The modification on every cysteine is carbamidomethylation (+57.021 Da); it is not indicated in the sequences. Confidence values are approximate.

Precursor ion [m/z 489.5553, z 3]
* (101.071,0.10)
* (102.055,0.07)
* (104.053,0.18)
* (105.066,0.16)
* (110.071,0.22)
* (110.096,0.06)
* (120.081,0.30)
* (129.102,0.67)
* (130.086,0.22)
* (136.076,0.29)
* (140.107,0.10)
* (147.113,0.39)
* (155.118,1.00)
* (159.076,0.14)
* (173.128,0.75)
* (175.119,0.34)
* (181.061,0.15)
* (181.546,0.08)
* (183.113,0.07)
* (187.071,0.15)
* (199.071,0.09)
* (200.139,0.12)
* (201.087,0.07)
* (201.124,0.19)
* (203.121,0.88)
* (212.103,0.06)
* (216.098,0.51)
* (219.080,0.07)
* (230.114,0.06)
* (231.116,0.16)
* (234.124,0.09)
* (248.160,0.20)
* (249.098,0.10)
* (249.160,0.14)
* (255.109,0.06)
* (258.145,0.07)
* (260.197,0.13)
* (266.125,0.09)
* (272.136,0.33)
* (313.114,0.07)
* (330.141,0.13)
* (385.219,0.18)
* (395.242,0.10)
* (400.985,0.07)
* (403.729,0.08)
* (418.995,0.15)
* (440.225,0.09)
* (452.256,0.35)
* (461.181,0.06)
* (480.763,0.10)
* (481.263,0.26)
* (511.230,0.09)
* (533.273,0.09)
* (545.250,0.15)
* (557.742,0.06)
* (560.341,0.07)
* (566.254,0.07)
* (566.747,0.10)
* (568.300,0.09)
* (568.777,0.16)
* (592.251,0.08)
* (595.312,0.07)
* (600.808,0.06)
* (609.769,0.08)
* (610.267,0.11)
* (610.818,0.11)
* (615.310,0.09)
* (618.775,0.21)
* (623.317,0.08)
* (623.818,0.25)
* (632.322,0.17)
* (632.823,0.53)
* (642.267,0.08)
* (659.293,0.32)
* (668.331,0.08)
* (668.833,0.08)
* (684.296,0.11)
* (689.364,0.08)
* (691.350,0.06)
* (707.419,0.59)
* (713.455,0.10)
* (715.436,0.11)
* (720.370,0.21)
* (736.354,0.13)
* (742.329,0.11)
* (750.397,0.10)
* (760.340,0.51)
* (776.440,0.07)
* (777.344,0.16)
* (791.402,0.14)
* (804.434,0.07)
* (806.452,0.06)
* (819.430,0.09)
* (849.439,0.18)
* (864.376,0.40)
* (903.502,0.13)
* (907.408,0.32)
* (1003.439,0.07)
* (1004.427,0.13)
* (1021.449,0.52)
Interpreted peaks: y1 +K = 147.113; y2 +T = 248.160; y3 +H = 385.219; y4 +C = 545.250; y5 +N = 659.293; y6 +T = 760.340; y7 +F = 907.408; y8 +N = 1021.449; y8^2 = 511.230; y10^2 +SQ = 618.775; y11^2 +M = 684.296; b2 +VM = 231.116; y1-H2O = 129.102; y1-NH3 = 130.086; y5-NH3 = 642.267; y6-H2O = 742.329; y8-H2O = 1003.439; y8-NH3 = 1004.427; y9-H2O^2 = 566.254; y9-NH3^2 = 566.747; y10-H2O^2 = 609.769; y10-NH3^2 = 610.267; a2 = 203.121; int SQN = 330.141; int MSQN = 461.181; Q immonium = 101.071; M immonium = 104.053; H immonium = 110.071; F immonium = 120.081
Top candidate: VMSQNFTNCHTK (99%)
Mods: only the fixed ones
Elemental formula: C60H95N19O20S2
Calculated monoisotopic mass: 1465.6442 Da
Mass error: -0.1 ppm
Explained intensity: 37%
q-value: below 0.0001
Residues whose order the peaks leave open: S3-Q4
Likely also present: RDPAPPGLR, charge 2, m/z 489.78; its peaks: y1 = 175.119; b2 = 272.136; b4 = 440.225; b7 = 691.350; y7 = 707.419; b8 = 804.434

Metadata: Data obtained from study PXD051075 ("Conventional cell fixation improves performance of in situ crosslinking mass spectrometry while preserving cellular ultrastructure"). The study's record names Escherichia coli and Homo sapiens. Recorded for this sample: strain: A549; material: cells; treatment: no fixation; dose: 1 mM labeling reagent; time: 30 min labeling; medium: Ham's F-12K with 10% FBS. Protein digestion was performed with trypsin. The mass spectrometer used was Orbitrap Eclipse, with HCD as the fragmentation method.